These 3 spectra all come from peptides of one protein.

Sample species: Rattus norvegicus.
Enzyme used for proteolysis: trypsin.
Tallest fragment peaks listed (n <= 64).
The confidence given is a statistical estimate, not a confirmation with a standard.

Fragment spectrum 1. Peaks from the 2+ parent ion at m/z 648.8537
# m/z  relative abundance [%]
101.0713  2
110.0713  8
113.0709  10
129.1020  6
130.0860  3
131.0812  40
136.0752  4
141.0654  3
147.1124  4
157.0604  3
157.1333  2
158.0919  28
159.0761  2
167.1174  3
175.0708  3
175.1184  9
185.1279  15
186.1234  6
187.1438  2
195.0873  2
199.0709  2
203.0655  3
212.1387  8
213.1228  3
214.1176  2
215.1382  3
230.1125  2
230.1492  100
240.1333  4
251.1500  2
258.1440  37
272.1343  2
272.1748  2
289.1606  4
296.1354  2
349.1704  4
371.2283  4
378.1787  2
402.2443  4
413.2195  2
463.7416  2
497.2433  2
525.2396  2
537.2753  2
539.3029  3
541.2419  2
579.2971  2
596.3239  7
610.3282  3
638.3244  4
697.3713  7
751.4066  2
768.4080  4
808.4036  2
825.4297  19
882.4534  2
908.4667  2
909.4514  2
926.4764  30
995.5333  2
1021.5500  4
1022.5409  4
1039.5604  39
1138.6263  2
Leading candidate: [Carbamidomethyl]-TVLTGATGHLNR - high
Peaks accounted for:
ion	m/z
y1	175.1184
y2	289.1606
y3	402.2443
y4	539.3029
y5	596.3239
y6	697.3713
y7	768.4080
y8	825.4297
y8 2+	413.2195
y9	926.4764
y9 2+	463.7416
y10	1039.5604
y11	1138.6263
b1	159.0761
b2	258.1440
b3	371.2283
y1-NH3	158.0919
y2-NH3	272.1343
y5-NH3	579.2971
y8-NH3	808.4036
y9-H2O	908.4667
y9-NH3	909.4514
y10-H2O	1021.5500
y10-NH3	1022.5409
b2-H2O	240.1333
a1	131.0812
a2	230.1492
internal LT-CO	187.1438
internal GH	195.0873
internal LT	215.1382
internal TGA	230.1125
internal HL	251.1500
internal TGH	296.1354
H immonium	110.0713

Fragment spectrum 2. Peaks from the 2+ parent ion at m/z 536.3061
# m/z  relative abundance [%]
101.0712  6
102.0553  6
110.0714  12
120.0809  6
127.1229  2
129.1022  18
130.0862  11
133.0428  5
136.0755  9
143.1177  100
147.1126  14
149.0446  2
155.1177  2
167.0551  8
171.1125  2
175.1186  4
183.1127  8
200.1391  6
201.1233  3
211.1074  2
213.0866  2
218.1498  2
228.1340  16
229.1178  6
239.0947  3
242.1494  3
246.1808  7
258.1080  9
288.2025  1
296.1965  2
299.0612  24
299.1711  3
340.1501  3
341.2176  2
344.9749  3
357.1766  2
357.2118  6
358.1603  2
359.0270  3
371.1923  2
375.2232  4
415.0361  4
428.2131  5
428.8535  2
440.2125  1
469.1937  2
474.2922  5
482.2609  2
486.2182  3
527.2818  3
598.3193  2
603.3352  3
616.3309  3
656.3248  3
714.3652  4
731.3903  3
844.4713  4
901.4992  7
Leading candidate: [Carbamidomethyl]-IGLQEVEVK - high
Peaks accounted for:
ion	m/z
y1	147.1126
y2	246.1808
y3	375.2232
y4	474.2922
y5	603.3352
y6	731.3903
y7	844.4713
y8	901.4992
b1	171.1125
b2	228.1340
b3	341.2176
b5	598.3193
y1-H2O	129.1022
y1-NH3	130.0862
y3-H2O	357.2118
y6-NH3	714.3652
a1	143.1177
a2	200.1391
internal EV-CO	201.1233
internal EV-H2O	211.1074
internal EV	229.1178
internal LQ	242.1494
internal QE	258.1080
internal GLQ	299.1711
internal EVE-H2O	340.1501
internal QEV	357.1766
internal EVE	358.1603
internal LQE	371.1923
internal GLQE	428.2131
internal QEVE	486.2182
Q immonium	101.0712
E immonium	102.0553

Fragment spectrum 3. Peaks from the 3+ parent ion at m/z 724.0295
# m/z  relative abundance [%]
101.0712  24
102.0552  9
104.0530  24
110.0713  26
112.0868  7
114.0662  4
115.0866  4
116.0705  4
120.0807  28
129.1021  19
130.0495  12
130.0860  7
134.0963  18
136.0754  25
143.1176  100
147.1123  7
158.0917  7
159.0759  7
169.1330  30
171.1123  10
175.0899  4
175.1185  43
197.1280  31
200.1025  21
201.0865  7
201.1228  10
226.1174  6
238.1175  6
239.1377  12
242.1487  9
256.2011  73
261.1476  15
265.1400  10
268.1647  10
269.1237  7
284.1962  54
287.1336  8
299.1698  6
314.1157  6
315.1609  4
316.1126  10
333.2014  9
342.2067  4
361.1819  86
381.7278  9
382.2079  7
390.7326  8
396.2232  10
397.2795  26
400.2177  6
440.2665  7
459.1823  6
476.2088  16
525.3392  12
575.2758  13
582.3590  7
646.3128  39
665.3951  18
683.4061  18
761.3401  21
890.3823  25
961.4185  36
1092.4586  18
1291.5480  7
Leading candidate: [Carbamidomethyl]-ILLQGTPVAQMAEDAVDGER - high
Peaks accounted for:
ion	m/z
y1	175.1185
y3	361.1819
y4	476.2088
y5	575.2758
y6	646.3128
y7	761.3401
y8	890.3823
y9	961.4185
y10	1092.4586
y12	1291.5480
b1	171.1123
b2	284.1962
b3	397.2795
b4	525.3392
b5	582.3590
b6	683.4061
y1-NH3	158.0917
y2-NH3	287.1336
y4-NH3	459.1823
b6-H2O	665.3951
a1	143.1176
a2	256.2011
internal GT	159.0759
internal PV-CO	169.1330
internal PV	197.1280
internal AQ	200.1025
internal AE	201.0865
internal LQ	242.1487
internal PVA	268.1647
internal LQG	299.1698
internal AED	316.1126
internal PVAQ	396.2232
internal LQGT	400.2177
Q immonium	101.0712
E immonium	102.0552
M immonium	104.0530
R-NH3 immonium	112.0868

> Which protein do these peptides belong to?
Complement C3 (C3, P01026).